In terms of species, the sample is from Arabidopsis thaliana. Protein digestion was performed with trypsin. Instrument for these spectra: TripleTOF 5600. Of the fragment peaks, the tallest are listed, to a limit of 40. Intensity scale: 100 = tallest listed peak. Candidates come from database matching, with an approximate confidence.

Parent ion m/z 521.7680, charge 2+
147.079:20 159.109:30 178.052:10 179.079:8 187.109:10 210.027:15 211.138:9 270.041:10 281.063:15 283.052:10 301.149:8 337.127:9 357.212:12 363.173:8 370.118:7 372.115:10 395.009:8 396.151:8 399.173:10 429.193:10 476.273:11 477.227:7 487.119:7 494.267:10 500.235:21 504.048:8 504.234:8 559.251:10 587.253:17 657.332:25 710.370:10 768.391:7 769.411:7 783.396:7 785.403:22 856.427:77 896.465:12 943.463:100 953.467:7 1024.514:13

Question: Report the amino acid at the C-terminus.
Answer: Glutamine, written Q.

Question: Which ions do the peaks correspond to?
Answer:
ion	m/z
y1	147.079
y3	357.212
y4	494.267
y5	657.332
y6	785.403
y7	856.427
y8	943.463
b2	187.109
b8	896.465

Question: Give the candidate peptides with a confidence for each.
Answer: VSAQYHPIQ (very high)

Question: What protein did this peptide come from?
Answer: Tobamovirus multiplication protein 1 (TOM1, Q9FEG2), residues 283 to 291.

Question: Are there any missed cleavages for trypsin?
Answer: No missed sites.

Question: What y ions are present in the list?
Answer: y1, y3, y4, y5, y6, y7 and y8.